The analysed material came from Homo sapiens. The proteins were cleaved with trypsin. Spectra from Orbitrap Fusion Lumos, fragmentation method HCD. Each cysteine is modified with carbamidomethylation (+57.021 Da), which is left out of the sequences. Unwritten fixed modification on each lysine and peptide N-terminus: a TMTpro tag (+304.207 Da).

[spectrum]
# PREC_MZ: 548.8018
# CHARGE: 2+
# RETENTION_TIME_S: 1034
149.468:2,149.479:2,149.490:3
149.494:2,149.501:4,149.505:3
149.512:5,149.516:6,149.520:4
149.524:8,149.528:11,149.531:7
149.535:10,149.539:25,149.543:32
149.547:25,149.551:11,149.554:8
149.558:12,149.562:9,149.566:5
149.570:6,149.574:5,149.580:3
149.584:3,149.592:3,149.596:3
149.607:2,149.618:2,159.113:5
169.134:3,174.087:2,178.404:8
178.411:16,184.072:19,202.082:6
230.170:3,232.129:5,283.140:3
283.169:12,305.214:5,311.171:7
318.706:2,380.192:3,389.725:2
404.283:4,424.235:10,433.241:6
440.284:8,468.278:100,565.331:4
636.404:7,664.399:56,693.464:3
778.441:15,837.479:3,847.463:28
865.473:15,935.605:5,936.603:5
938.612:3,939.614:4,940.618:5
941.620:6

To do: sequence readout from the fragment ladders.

In neutral form, the 2+ precursor at m/z 548.8018 has a mass of 1095.589 Da.

In the b series, reading runs from the N-terminus and begins at a proton (1.007):
b1 468.278: +467.271 = Y with the terminal +304.21
b2 565.331: +97.053 = P
b3 664.399: +99.068 = V
b4 778.441: +114.042 = N
b5 865.473: +87.032 = S
The last b ion falls 213.11 short of MH+ minus water, which corresponds to possibly G + R, or N + V

Partial sequence: YPVNS[gap 213.11].

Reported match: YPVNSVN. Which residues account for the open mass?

- VN: calculated 213.111, observed 213.11
The peptide's calculated mass is 1095.589 Da.

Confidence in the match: 90%
Fragment matches:
232.13	y2
305.21	whole tag
311.17	internal-PVN
440.28	a1
468.28	b1
565.33	b2
636.40	a3
664.40	b3
778.44	b4
837.48	a5
847.46	b5-18
865.47	b5